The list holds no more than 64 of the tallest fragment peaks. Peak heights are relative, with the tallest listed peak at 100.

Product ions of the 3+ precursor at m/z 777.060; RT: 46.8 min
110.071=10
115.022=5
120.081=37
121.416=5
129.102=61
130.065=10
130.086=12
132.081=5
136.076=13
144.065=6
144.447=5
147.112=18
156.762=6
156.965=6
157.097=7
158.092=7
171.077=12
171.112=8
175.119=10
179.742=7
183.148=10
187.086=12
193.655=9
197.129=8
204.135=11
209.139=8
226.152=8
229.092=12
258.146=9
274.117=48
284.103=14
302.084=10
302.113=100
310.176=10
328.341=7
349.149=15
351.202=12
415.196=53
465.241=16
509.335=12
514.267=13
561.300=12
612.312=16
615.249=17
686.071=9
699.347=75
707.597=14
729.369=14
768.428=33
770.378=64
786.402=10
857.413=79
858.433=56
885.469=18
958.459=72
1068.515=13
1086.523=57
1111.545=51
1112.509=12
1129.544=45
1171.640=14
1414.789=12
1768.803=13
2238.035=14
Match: VASEKKTDPSSLGATSASFNFGK
Reliability: 0.99
Other candidates: -
Modifications: none | Intensity explained: 42% | Cleavages seen: 12 of 22 | Source protein: Nuclear pore complex protein Nup50 (NUP50, Q9UKX7)
Assigned peaks:
| m/z | ion |
|---|---|
| 120.081 | imm. F |
| 129.102 | y1-H2O |
| 130.086 | y1-NH3 |
| 147.112 | y1 |
| 171.112 | b2 |
| 204.135 | y2 |
| 258.146 | b3 |
| 349.149 | internal SFN |
| 351.202 | y3 |
| 465.241 | y4 |
| 612.312 | y5 |
| 699.347 | y6 |
| 770.378 | y7 |
| 857.413 | y8 |
| 958.459 | y9 |
| 1068.515 | y11-H2O |
| 1086.523 | y11 |

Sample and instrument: Sample: Homo sapiens. Fragmented by HCD.